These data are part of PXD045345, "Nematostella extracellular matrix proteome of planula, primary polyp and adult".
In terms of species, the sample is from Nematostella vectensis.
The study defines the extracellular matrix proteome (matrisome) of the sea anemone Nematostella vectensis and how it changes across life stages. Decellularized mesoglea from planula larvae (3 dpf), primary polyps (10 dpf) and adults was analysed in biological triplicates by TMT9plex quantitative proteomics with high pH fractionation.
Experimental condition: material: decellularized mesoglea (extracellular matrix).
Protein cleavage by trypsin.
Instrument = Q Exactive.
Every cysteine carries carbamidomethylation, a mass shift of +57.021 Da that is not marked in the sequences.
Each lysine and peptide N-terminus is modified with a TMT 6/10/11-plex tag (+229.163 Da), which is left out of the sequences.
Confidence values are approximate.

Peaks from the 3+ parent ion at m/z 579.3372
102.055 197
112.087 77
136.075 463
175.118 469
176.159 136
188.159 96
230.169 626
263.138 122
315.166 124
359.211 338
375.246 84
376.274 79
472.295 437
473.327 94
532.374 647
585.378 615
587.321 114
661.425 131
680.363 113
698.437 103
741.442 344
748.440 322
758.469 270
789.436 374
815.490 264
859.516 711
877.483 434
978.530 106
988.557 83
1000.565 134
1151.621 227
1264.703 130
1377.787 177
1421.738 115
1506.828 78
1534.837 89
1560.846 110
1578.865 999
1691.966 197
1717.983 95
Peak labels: 175.118 = y1 +R, 532.374 = y2 +K, 758.469 = y4 +PE, 859.516 = y5 +T, 988.557 = y6 +E, 1151.621 = y7 +Y, 1264.703 = y8 +I, 1377.787 = y9 +L, 359.211 = b1 +E, 472.295 = b2 +L, 585.378 = b3 +I, 748.440 = b4 +Y, 877.483 = b5 +E, 978.530 = b6 +T, 741.442 = y4-NH3, 102.055 = immonium E, 112.087 = immonium R-NH3, 136.075 = immonium Y, 230.169 = whole tag
Putative peptide: ELIYETPEKR
P(correct): 0.99
Modified residues: only the fixed ones
Calculated monoisotopic mass: 1734.9922 Da
Error: -1.4 ppm
Explained intensity: 65%
Backbone bonds with an ion: 8 of 9
Order not shown by the fragments: P7-E8